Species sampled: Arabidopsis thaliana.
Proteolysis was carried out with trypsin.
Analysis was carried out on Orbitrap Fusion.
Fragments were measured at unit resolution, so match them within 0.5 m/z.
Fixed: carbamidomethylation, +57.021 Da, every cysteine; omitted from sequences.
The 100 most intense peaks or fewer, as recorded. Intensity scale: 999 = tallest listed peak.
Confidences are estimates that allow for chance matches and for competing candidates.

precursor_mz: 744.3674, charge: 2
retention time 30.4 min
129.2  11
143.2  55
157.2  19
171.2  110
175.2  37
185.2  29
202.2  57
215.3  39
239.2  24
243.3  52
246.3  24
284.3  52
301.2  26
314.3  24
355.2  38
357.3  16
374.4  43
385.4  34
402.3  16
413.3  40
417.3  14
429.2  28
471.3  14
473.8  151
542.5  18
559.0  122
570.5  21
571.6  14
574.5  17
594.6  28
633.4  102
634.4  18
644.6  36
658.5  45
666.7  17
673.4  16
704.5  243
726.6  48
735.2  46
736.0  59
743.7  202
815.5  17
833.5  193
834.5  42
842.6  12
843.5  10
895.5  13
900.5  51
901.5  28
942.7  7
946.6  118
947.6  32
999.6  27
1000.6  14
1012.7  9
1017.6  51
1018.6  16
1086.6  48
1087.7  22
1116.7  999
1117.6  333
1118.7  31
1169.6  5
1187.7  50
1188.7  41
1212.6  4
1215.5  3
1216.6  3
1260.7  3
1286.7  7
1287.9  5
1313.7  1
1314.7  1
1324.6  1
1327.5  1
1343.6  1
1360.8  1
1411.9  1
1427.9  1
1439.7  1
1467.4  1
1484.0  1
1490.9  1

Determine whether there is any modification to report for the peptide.
No modification to report.

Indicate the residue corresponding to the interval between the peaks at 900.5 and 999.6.
The observed gap, 99.1, agrees with the residue mass of valine (V), 99.1.

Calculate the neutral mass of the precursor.
The m/z less the proton mass (1.00728), all multiplied by 2, is 1486.720 Da.

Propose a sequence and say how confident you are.
SNVTSVINMEHTR (confidence 0.99)

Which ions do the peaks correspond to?
y1 175.2, b2-NH3 185.2, b2 202.2, b3-NH3 284.3, b3 301.2, a4 374.4, y3 413.3, b6-H2O 570.5, y10++ 594.6, b8 815.5, y7 900.5, y7 13C 901.5, b9 946.6, b9 13C 947.6, y8 999.6, y8 13C 1000.6, y9 1086.6, y9 13C 1087.7, y10 1187.7, y10 13C 1188.7, b11 1212.6, b12 1313.7

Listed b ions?
b2, b3, b8, b9, b11 and b12.